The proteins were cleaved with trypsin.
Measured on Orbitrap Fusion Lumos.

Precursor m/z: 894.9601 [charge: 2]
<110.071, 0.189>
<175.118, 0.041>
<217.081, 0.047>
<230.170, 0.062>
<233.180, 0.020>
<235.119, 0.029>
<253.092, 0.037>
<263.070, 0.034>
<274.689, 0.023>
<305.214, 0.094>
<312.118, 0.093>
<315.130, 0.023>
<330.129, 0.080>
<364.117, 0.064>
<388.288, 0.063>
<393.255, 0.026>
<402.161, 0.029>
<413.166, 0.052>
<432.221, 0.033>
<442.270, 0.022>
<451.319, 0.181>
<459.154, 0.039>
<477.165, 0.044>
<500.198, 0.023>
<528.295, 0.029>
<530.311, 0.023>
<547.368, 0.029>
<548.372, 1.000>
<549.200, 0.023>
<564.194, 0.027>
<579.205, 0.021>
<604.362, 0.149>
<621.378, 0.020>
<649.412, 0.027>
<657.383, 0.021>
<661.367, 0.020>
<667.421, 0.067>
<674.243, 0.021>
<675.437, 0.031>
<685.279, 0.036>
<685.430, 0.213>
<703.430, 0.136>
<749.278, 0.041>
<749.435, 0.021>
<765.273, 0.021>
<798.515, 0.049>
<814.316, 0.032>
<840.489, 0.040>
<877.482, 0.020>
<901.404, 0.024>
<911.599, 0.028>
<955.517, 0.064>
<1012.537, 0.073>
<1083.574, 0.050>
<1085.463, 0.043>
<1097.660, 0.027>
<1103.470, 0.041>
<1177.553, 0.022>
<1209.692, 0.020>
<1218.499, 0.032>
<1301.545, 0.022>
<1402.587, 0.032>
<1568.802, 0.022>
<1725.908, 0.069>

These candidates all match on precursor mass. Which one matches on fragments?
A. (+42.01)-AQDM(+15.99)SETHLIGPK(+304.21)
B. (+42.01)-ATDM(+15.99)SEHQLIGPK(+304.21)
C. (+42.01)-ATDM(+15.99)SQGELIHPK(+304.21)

Best fit: C
Ion types: b and y; matched: 2 for A, 5 for B and 10 for C.

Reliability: 0.99
Labelled peaks:
548.37 → y2
685.43 → y3
110.07 → immonium H
451.32 → y1
604.36 → y8-H2O^2
305.21 → tag ion
312.12 → b3-H2O
330.13 → b3
667.42 → y3-H2O
364.12 → int(TDM(+15.99))
413.17 → b4-CH4SO
798.52 → y4
217.08 → int(TD)
477.17 → b4
749.28 → b7
459.15 → b4-H2O
685.28 → b7-CH4SO
263.07 → int(DM(+15.99))
814.32 → b8-CH4SO
402.16 → int(SQGE)
235.12 → int(HP)
911.60 → y5
564.19 → b5
1097.66 → y7
500.20 → b5-CH4SO
315.13 → int(QGE)
1177.55 → b11-CH4SO
674.24 → b6-H2O